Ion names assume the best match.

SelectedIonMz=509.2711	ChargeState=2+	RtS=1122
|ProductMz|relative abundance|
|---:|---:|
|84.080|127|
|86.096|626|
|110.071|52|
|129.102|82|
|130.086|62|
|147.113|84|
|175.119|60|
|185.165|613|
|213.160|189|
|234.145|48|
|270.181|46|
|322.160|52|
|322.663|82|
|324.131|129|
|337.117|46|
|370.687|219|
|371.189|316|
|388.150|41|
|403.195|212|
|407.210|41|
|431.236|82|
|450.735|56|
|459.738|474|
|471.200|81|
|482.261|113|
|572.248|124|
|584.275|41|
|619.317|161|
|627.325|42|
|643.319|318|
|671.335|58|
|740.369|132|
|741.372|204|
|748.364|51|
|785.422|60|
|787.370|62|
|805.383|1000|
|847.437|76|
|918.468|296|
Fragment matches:
| m/z | ion |
|---|---|
| 147.113 | y1 |
| 234.145 | y2 |
| 482.261 | y4 |
| 619.317 | y5 |
| 748.364 | y6 |
| 805.383 | y7 |
| 403.195 | y7++ |
| 918.468 | y8 |
| 459.738 | y8++ |
| 213.160 | b2 |
| 270.181 | b3 |
| 129.102 | y1-H2O |
| 130.086 | y1-NH3 |
| 787.370 | y7-H2O |
| 450.735 | y8-H2O++ |
| 185.165 | a2 |
| 324.131 | int. GEH |
| 471.200 | int. GEHF |
| 84.080 | imm K-NH3 |
| 86.096 | imm L/I |
| 110.071 | imm H |
Top candidate: VLGEHFTSK
Reliability: 99%
Modifications: none
Formula: C46H72N12O14
Calculated monoisotopic mass: 1016.5291 Da
Cleavages seen: 7 of 8
Protein match: Elongation factor 2 family protein (TGME49_286080, S8GGS4)
Position in protein: 752-760
Taxon: Toxoplasma gondii
Precursor neutral mass: 1016.528 Da
Order not shown by the fragments: F6-T7

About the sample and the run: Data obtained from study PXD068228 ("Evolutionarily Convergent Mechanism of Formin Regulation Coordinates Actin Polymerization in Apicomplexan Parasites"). Source organism: Toxoplasma gondii ME49. Conditions of this sample: strain: ME49; extract: in-gel tryptic digest. Digestion: trypsin. Instrument of acquisition: Orbitrap Eclipse.